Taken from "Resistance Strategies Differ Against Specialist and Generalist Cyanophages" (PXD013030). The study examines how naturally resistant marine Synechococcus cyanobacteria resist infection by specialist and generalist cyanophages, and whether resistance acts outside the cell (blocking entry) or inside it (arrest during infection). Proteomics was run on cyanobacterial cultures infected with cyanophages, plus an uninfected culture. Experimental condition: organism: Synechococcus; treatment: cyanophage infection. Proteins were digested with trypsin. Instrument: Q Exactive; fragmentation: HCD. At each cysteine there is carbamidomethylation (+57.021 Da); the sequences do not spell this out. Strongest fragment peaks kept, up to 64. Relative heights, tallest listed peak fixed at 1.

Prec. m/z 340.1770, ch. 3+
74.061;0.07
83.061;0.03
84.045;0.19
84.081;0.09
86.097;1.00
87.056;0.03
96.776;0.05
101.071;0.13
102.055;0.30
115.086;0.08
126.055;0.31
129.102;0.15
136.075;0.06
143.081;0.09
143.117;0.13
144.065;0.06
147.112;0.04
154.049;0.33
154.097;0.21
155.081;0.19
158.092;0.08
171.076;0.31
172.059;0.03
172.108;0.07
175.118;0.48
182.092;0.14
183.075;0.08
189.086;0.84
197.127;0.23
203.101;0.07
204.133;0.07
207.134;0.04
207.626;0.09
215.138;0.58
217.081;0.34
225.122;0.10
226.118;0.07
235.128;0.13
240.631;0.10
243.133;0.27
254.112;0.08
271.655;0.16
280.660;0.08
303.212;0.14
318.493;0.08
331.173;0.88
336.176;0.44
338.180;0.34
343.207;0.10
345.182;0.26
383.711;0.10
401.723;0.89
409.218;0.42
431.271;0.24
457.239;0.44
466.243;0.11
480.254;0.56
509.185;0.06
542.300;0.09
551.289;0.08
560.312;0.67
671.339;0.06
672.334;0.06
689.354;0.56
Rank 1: SELEEQKR, very high
PTMs: none; Mass error: +0.1 ppm; Explained intensity: 60%; Bonds covered: 7 of 7; Stretches of unproven order: none
Ion assignments:
74.061;0.07 (n/a)
83.061;0.03 (n/a)
84.045;0.19 (Imm-E-H2O)
84.081;0.09 (Imm-K-NH3)
86.097;1.00 (Imm-L/I)
87.056;0.03 (n/a)
96.776;0.05 (n/a)
101.071;0.13 (Imm-Q)
102.055;0.30 (Imm-E)
115.086;0.08 (n/a)
126.055;0.31 (n/a)
129.102;0.15 (n/a)
136.075;0.06 (n/a)
143.081;0.09 (n/a)
143.117;0.13 (n/a)
144.065;0.06 (n/a)
147.112;0.04 (n/a)
154.049;0.33 (n/a)
154.097;0.21 (n/a)
155.081;0.19 (n/a)
158.092;0.08 (y1-NH3)
171.076;0.31 (n/a)
172.059;0.03 (n/a)
172.108;0.07 (n/a)
175.118;0.48 (y1)
182.092;0.14 (n/a)
183.075;0.08 (n/a)
189.086;0.84 (a2)
197.127;0.23 (n/a)
203.101;0.07 (n/a)
204.133;0.07 (n/a)
207.134;0.04 (n/a)
207.626;0.09 (y3-NH3++)
215.138;0.58 (EL-CO internal)
217.081;0.34 (b2)
225.122;0.10 (EL-H2O internal)
226.118;0.07 (n/a)
235.128;0.13 (n/a)
240.631;0.10 (n/a)
243.133;0.27 (EL internal)
254.112;0.08 (n/a)
271.655;0.16 (y4-H2O++)
280.660;0.08 (y4++)
303.212;0.14 (y2)
318.493;0.08 (n/a)
331.173;0.88 (n/a)
336.176;0.44 (y5-H2O++)
338.180;0.34 (n/a)
343.207;0.10 (n/a)
345.182;0.26 (y5++)
383.711;0.10 (n/a)
401.723;0.89 (y6++)
409.218;0.42 (n/a)
431.271;0.24 (y3)
457.239;0.44 (y7-H2O++)
466.243;0.11 (y7++)
480.254;0.56 (n/a)
509.185;0.06 (n/a)
542.300;0.09 (y4-H2O)
551.289;0.08 (n/a)
560.312;0.67 (y4)
671.339;0.06 (y5-H2O)
672.334;0.06 (y5-NH3)
689.354;0.56 (y5)